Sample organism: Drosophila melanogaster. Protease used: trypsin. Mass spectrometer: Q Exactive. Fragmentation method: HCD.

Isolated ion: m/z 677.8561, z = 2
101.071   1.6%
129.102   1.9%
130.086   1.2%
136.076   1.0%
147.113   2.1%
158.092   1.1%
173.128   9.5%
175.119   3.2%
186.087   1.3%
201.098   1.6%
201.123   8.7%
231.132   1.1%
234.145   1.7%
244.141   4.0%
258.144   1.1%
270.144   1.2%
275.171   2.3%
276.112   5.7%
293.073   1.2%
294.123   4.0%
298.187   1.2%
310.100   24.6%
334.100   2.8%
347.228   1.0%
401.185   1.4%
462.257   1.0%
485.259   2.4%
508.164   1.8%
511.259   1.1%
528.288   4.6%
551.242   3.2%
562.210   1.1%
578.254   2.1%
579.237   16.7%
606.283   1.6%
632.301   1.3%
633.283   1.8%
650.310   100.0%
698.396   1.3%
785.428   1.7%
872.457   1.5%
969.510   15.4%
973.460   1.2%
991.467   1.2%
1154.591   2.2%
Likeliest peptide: TVGQPSSGLPQQR, 0.99
Monoisotopic mass: 1353.7001 Da
Mass error: -1.8 ppm
Matched intensity: 22%
Cleavages seen: 8 of 12
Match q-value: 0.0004
Source protein: Centrosome-associated zinc finger protein Cp190 (Cp190, Q24478)
Position in protein: 145-157
Species: Drosophila melanogaster
Fragment annotation:
175.119	y1+
528.288	y4+
698.396	y6+
785.428	y7+
872.457	y8+
969.510	y9+
485.259	y9++
1154.591	y11+
201.123	b2+
258.144	b3+
158.092	y1-NH3+
511.259	y4-NH3+
173.128	a2+
101.071	immonium Q